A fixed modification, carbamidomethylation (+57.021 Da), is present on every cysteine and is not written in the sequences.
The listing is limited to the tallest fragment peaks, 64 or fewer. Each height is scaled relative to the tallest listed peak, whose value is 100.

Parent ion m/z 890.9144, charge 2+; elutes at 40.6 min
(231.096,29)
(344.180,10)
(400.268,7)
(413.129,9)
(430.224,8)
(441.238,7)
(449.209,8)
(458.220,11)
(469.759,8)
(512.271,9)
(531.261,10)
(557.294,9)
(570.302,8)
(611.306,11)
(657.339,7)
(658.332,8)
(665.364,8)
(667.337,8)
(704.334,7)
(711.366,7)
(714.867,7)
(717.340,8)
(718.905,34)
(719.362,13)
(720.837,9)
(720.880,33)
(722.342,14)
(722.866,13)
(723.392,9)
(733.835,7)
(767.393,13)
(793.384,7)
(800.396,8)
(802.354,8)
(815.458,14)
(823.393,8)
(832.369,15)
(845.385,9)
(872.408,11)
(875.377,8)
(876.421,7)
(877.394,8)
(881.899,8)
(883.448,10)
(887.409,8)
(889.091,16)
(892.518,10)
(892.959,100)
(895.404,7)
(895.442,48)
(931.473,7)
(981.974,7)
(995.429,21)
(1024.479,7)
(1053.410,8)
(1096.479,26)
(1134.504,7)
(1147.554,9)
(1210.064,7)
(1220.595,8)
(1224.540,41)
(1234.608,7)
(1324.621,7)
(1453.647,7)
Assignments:
- y4, 531.261
- y5, 717.340
- y6, 832.369
- y7, 995.429
- y8, 1096.479
- y9, 1224.540
- b5, 458.220
- b6, 557.294
- b7-H2O, 667.337
- prec-H2O(2+), 881.899
Ranked matches:
- GSLAEVQTYDWQNNR (99%)
Elemental formula: C76H113N23O27
Matched intensity: 19%
Bonds covered: 7 of 14

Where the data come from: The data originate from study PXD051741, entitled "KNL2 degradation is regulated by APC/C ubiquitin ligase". Sample species: Arabidopsis thaliana. Experimental condition: extract: IgG bead affinity purification, in-gel tryptic digest. For digestion, trypsin was used. The experiment used maXis as its mass spectrometer.